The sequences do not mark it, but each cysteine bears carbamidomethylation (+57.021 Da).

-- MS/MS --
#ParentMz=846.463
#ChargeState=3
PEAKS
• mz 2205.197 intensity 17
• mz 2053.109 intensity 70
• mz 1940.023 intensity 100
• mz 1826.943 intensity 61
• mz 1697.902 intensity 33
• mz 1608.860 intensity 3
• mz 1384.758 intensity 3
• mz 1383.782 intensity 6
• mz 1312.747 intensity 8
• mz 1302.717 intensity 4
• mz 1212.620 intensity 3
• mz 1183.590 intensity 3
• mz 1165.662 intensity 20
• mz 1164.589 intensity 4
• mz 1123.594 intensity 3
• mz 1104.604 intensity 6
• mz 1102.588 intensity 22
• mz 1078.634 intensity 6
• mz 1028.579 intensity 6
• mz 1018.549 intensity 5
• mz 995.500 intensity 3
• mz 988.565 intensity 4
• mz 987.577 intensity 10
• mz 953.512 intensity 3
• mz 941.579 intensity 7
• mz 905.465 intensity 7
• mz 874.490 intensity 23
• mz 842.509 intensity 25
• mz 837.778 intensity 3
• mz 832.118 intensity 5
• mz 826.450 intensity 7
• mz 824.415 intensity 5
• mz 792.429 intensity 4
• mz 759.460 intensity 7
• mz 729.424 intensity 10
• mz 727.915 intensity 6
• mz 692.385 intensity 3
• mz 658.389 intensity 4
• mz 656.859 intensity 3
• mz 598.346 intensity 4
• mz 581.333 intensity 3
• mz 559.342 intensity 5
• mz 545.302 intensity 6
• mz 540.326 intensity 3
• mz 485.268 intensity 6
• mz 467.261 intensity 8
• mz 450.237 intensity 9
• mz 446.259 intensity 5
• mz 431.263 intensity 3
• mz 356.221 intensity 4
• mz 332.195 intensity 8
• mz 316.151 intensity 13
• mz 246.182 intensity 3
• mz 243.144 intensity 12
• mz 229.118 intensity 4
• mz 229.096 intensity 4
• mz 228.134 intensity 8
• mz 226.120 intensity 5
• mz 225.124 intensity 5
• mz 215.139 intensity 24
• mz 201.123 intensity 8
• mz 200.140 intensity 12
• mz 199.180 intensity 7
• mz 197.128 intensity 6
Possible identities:
1) EIAK(carb)LLENEAAFSHVIALNVGGAK (0.90)
Elemental formula: C113H185N31O35 | Theoretical neutral mass: 2536.3649 Da | Matched intensity: 71% | Bonds covered: 17 of 23 | Taxon: Pseudomonas aeruginosa | Precursor neutral mass: 2536.367 Da
Peak identities: y19 = 1940.023, y20 = 2053.109, y18 = 1826.943, y17 = 1697.902, y9 = 842.509, a2 = 215.139, y12 = 1165.662, y2-H2O = 200.140, b4^2 = 243.144, y8 = 729.424, b4-H2O = 467.261, y13 = 1312.747, internal-LN = 228.134, y2-NH3 = 201.123, y4 = 332.195, y18-NH3^2 = 905.465, y10 = 941.579, b4 = 485.268, y14 = 1383.782, y15^2 = 727.915, y11 = 1078.634, y6 = 545.302, b2-H2O = 225.124, y20-NH3^2 = 1018.549, b6^2 = 356.221, b5 = 598.346, y16^2 = 792.429, y7 = 658.389, y5 = 431.263, b5-NH3 = 581.333, b21-NH3^2 = 1123.594, y13^2 = 656.859, y14^2 = 692.385

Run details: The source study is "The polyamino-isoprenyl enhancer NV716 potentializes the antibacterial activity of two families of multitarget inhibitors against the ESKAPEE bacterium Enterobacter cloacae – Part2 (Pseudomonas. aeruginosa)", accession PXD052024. The sample was taken from Pseudomonas aeruginosa BWHPSA046. Sample conditions: strain: PAO1; material: total cell lysate; extract: streptavidin enrichment of desthiobiotin-clicked proteins. Digestion of the proteins employed trypsin. The mass spectrometer was Q Exactive Plus. These are deconvoluted peaks, so an ion of higher charge, the precursor included, can appear at its 1+ m/z.